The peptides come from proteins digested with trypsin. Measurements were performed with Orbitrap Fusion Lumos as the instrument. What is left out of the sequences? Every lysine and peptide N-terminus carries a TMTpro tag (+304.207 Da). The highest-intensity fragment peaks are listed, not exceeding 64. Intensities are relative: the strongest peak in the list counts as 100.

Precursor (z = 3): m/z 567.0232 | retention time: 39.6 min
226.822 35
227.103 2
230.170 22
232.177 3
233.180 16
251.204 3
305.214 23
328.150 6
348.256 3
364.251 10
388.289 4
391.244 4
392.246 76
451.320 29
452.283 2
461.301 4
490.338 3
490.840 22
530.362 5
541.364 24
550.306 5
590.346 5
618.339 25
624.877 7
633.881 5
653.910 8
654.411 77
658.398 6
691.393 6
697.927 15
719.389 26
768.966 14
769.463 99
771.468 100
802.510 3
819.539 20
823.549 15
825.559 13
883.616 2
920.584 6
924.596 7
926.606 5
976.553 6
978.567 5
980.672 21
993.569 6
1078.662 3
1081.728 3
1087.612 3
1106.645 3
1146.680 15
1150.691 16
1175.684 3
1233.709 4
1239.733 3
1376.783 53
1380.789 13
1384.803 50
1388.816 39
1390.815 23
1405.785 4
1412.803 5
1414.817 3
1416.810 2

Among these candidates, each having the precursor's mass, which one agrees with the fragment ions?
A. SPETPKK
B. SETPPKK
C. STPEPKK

Option A. The matched b and y ions number 11 for A, 8 for B and 9 for C.

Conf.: 99%
Annotated peaks: 654.411 -> y6^2 | 392.246 -> b1 | 451.320 -> y1 | 719.389 -> b4 | 618.339 -> b3 | 541.364 -> y4^2 | 305.214 -> tag ion | 490.840 -> y3^2 | 980.672 -> y3 | 364.251 -> a1 | 624.877 -> b6^2 | 328.150 -> int(PET) | 691.393 -> a4 | 590.346 -> a3 | 461.301 -> a2 | 1081.728 -> y4 | 883.616 -> y2